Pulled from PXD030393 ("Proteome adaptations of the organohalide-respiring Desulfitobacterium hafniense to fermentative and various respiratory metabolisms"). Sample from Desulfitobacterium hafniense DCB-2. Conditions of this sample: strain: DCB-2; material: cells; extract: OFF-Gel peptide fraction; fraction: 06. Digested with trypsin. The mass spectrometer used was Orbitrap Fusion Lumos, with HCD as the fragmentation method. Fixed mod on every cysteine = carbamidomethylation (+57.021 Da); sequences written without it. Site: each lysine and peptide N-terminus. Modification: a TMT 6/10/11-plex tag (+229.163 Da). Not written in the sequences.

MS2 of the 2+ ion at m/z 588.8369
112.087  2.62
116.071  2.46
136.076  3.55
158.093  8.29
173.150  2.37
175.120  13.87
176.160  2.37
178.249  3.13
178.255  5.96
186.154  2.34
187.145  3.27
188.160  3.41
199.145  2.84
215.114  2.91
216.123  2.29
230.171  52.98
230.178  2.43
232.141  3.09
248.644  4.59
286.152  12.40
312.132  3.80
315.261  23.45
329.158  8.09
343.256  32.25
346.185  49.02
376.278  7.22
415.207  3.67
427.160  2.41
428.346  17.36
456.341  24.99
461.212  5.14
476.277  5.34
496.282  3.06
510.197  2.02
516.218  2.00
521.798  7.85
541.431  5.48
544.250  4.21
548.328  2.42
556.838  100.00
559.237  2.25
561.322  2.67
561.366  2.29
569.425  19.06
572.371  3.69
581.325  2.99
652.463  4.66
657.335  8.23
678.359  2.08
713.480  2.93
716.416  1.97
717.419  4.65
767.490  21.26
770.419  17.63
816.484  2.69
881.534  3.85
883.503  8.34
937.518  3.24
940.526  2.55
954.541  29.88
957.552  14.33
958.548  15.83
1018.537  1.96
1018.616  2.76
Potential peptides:
- IILM[+15.9949]DNGR [0.99]
Mods: oxidation on M4
Chemical formula: C47[13C]4H90N13[15N]O15S
Theoretical neutral mass: 1175.6535 Da
Intensity explained: 68%
Protein: 4Fe-4S ferredoxin-type domain-containing protein (Dhaf_3083, B8G045)
Termini: one end was not made by the enzyme
Order not shown by the fragments: none
What each peak is: y1 (175.12); y2 (232.14); y3 (346.19); y4 (461.21); b1 (343.26); b2 (456.34); b3 (569.43); y1-NH3 (158.09); y2-NH3 (215.11); y3-NH3 (329.16); y5-CH4SO (544.25); y6-CH4SO (657.34); y7-CH4SO (770.42); b4-CH4SO (652.46); b5-CH4SO (767.49); b6-CH4SO (881.53); a1 (315.26); a2 (428.35); a3 (541.43); p-CH4SO 2+ (556.84); imm R-NH3 (112.09); whole tag (230.17)